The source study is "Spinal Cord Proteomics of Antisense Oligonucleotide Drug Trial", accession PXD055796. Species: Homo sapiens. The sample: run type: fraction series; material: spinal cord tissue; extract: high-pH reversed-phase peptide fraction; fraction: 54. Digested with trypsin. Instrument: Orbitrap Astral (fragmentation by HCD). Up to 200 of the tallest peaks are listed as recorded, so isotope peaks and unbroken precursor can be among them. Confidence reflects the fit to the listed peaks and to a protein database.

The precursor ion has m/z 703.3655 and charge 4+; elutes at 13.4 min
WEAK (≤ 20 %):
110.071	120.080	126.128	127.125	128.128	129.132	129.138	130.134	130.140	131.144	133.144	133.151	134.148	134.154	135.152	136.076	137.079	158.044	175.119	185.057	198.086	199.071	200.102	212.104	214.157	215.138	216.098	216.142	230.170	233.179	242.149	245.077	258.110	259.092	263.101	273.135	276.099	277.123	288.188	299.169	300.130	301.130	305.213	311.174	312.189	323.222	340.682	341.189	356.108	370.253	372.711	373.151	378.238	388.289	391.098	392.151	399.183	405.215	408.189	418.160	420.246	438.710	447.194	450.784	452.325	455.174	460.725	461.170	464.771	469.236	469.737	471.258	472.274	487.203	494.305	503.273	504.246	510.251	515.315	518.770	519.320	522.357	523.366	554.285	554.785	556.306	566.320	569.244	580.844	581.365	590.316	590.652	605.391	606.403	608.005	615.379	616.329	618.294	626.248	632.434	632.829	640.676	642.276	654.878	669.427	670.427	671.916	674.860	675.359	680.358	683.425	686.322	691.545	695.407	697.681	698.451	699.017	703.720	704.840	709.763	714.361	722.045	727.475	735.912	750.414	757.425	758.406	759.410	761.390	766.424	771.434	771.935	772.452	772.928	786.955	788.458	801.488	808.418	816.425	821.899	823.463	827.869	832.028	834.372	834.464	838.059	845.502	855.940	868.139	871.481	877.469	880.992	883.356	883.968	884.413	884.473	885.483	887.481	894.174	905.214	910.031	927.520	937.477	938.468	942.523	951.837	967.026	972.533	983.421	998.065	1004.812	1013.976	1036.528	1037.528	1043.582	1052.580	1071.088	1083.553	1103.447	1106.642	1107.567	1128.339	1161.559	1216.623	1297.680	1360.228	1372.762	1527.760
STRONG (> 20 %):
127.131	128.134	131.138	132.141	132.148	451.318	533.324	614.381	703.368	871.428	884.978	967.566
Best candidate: (tmtpro)-EVM(ox)QEVAQLSQFDEELYK(tmtpro) - 99%
Modifications: a TMTpro tag on the N-terminus, oxidation on M3 and a TMTpro tag on K18
Molecular formula: C112[13C]14H198N24[15N]4O41S
Calculated mass: 2809.4341 Da
Bond coverage: 7 of 17
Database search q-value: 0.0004
Organism: Homo sapiens
Measured neutral mass: 2809.433 Da
Order not shown by the fragments: E1-V2, E5-V6, Q8-L16
Fragment matches:
- parent++++, 703.37
- y1+, 451.32
- reporter, 128.13
- reporter, 127.13
- y2+, 614.38
- reporter, 131.14
- b2+, 533.32
- reporter, 132.14
- reporter, 132.15
- b3+, 680.36
- reporter, 129.13
- F immonium, 120.08
- reporter, 129.14
- Y immonium, 136.08
- reporter, 130.13
- reporter, 126.13
- reporter, 133.15
- reporter, 134.15
- reporter, 135.15
- reporter, 133.14
- parent+++, 937.48
- reporter, 131.14
- reporter, 127.13
- b7+, 1107.57
- y2+ M+1, 615.38
- reporter, 130.14
- reporter, 128.13
- b4+, 808.42
- intact tag, 305.21
- y1+ M+1, 452.33
- reporter, 134.15
- b6+, 1036.53
- int. VAQ, 299.17
- b6-CH4SO+, 972.53
- b6+ M+1, 1037.53
- y6-NH3+, 1083.55
- Y immonium M+1, 137.08
- int. DEEL, 487.20
- b2-H2O+, 515.32
- y4-NH3++, 420.25